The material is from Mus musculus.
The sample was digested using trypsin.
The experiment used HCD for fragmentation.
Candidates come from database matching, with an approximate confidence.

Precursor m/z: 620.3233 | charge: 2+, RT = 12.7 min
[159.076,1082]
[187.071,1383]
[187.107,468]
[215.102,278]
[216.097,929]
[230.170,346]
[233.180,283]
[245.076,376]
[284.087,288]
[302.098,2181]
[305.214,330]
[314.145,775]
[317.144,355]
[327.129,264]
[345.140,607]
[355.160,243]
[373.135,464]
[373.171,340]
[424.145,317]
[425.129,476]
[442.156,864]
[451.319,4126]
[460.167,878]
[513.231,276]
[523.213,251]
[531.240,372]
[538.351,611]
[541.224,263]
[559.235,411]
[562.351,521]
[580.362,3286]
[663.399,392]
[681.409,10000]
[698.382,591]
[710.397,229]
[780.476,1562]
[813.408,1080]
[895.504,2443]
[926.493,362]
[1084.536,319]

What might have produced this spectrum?
- SAGEDVTEK(+304.21)	0.99

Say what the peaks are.
b2	159.08
internal GE	187.07
internal DV-CO	187.11
internal DV	215.10
b3	216.10
internal ED	245.08
internal GED-H2O	284.09
internal GED	302.10
cleaved tag	305.21
a4	317.14
b4-H2O	327.13
b4	345.14
internal AGED	373.14
b5-H2O	442.16
y1	451.32
b5	460.17
a6	531.24
b6-H2O	541.22
b6	559.24
y2-H2O	562.35
y2	580.36
y3-H2O	663.40
y3	681.41
y4	780.48
y5	895.50

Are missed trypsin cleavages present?
No site was missed.